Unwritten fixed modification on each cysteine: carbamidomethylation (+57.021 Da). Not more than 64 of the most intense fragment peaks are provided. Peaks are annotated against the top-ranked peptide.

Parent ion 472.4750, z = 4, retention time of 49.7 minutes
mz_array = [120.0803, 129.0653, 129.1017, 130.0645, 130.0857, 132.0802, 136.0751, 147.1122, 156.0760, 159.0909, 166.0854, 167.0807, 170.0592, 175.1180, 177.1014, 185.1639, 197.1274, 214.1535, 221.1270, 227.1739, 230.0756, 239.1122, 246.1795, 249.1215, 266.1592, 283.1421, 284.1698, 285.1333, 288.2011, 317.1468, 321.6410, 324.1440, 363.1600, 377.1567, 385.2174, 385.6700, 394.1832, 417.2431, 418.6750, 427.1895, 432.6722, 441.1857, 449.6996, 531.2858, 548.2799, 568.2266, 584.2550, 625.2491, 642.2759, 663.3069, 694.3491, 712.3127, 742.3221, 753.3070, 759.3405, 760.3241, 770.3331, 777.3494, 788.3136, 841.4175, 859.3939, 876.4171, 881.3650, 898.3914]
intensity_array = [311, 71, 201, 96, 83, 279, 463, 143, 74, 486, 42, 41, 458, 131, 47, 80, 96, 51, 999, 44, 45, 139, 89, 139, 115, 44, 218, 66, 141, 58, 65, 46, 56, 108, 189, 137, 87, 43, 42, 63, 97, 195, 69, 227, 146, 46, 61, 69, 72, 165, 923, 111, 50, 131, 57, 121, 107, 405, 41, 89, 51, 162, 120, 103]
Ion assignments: 147.1122: y1 +K, 284.1698: y2 +H, 385.2174: y3 +T, 548.2799: y4 +Y, 663.3069: y5 +D, 777.3494: y6 +N, 876.4171: y7 +V, 642.2759: b5, 321.6410: b5++, 770.3331: b6 +Q, 385.6700: b6++, 898.3914: b7 +Q, 449.6996: b7++, 129.1017: y1-H2O, 130.0857: y1-NH3, 266.1592: y2-H2O, 759.3405: y6-H2O, 760.3241: y6-NH3, 859.3939: y7-NH3, 568.2266: b4-NH3, 625.2491: b5-NH3, 753.3070: b6-NH3, 377.1567: b6-NH3++, 881.3650: b7-NH3, 441.1857: b7-NH3++, 230.0756: int. ND, 239.1122: int. TH, 285.1333: int. FH, 120.0803: immonium F, 136.0751: immonium Y, 159.0909: immonium W
Top hit: WFHNGQQIVNDYTHK
Probability correct: 0.99
Modifications: none | Elemental formula: C86H119N25O24 | Calculated monoisotopic mass: 1885.8860 Da | Matched intensity: 49% | Backbone bonds with an ion: 10 of 14 | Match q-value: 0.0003 | Taxon: Mus musculus | Residues the ladder does not order: W1-G5

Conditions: Origin (species): Mus musculus. The sample: strain: C57BL/6J; material: quadriceps muscle; extract: multiplexed kinase inhibitor bead enrichment. The peptides come from proteins digested with trypsin. MS/MS on Q Exactive HF, fragmentation by HCD.